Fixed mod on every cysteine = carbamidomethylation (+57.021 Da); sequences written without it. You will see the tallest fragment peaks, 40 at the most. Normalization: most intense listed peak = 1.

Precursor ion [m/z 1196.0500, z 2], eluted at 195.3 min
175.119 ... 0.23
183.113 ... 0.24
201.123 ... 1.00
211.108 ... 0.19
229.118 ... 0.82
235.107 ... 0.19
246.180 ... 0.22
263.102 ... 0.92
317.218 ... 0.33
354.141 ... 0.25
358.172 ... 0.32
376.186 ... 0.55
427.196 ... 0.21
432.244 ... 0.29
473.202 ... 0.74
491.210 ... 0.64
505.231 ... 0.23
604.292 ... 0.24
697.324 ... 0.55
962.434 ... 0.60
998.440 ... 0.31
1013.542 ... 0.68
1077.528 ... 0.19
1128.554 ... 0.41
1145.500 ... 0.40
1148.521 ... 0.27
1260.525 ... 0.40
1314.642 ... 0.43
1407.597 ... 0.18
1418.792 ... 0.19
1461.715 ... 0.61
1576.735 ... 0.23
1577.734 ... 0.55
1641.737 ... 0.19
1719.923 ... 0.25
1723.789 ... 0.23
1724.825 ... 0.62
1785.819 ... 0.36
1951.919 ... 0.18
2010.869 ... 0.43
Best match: EVFDLFDFWDGRDGM(+15.99)IDAVK
Certainty: probable, 90%
Alternatives: none close
Formula: C109H155N25O34S
Calculated monoisotopic mass: 2390.0889 Da
Intensity explained: 51%
Bond coverage: 8 of 19
Stretches of unproven order: E1-V2, F6-D10, G11-I16, V19-K20
Assignments:
175.119 ... 0.23 <?>
183.113 ... 0.24 <?>
201.123 ... 1.00 <a2>
211.108 ... 0.19 <b2-18>
229.118 ... 0.82 <b2>
235.107 ... 0.19 <?>
246.180 ... 0.22 <y2>
263.102 ... 0.92 <?>
317.218 ... 0.33 <y3>
354.141 ... 0.25 <?>
358.172 ... 0.32 <b3-18>
376.186 ... 0.55 <b3>
427.196 ... 0.21 <?>
432.244 ... 0.29 <y4>
473.202 ... 0.74 <b4-18>
491.210 ... 0.64 <b4>
505.231 ... 0.23 <?>
604.292 ... 0.24 <b5>
697.324 ... 0.55 <?>
962.434 ... 0.60 <?>
998.440 ... 0.31 <?>
1013.542 ... 0.68 <?>
1077.528 ... 0.19 <y10>
1128.554 ... 0.41 <y11-64>
1145.500 ... 0.40 <?>
1148.521 ... 0.27 <?>
1260.525 ... 0.40 <?>
1314.642 ... 0.43 <y12-64>
1407.597 ... 0.18 <?>
1418.792 ... 0.19 <?>
1461.715 ... 0.61 <y13-64>
1576.735 ... 0.23 <y14-64>
1577.734 ... 0.55 <?>
1641.737 ... 0.19 <?>
1719.923 ... 0.25 <?>
1723.789 ... 0.23 <y15-64>
1724.825 ... 0.62 <?>
1785.819 ... 0.36 <?>
1951.919 ... 0.18 <y17-64>
2010.869 ... 0.43 <b17-64>

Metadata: The biological material was derived from Schistosoma mansoni. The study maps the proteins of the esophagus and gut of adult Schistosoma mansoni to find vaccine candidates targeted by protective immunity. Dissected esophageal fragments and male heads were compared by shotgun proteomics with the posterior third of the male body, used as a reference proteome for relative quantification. Experimental condition: material: male posterior third (back end); time: adult, 45 days after mouse infection; sex: male. The digesting enzyme was trypsin.